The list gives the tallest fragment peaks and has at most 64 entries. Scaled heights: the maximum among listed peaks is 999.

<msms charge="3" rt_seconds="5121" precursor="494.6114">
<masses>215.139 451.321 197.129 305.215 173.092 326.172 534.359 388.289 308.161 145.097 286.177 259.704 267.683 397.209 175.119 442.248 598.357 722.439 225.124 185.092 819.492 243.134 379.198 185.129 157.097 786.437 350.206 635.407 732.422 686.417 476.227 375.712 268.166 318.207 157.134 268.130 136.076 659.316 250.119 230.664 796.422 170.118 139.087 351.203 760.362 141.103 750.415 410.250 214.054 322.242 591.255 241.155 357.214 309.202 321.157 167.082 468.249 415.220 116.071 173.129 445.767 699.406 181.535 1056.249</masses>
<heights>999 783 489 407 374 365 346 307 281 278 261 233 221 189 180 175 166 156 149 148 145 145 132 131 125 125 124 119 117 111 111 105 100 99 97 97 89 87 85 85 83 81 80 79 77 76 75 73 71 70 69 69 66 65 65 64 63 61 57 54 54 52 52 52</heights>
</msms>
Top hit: EITALAPSTM(ox)K(tmtpro) (almost certain, 99%)
Modifications: oxidation on M10 and a TMTpro tag on K11; Chemical formula: C58[13C]7H113N13[15N]2O21S; Calculated monoisotopic mass: 1480.8132 Da; Precursor mass error: -0.5 ppm; Intensity explained: 49%; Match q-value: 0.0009; Observed mass: 1480.812 Da; Residues the ladder does not order: E1-I2, T3-A4, L5-A6
What each peak is:
215.139	a2
451.321	y1
305.215	tag ion
326.172	b3-H2O
534.359	y2-CH4SO
286.177	int. ITA
397.209	b4-H2O
442.248	y5++
598.357	y2
722.439	y4-CH4SO
225.124	b2-H2O
819.492	y5-CH4SO
243.134	b2
786.437	y4
350.206	y3++
635.407	y3-CH4SO
268.166	int. ITA-H2O
318.207	y3-CH4SO++
410.250	y5-CH4SO++
357.214	int. TALA
415.220	b4
699.406	y3

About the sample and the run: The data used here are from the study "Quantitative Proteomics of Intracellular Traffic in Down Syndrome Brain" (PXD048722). Biological source: Mus musculus. Recorded for this sample: strain: Ts65Dn x B6C3F1 offspring; material: cerebral cortex synaptic fraction; extract: Triton-insoluble synaptic fraction. Digested with trypsin. The measurements were made on Orbitrap Fusion.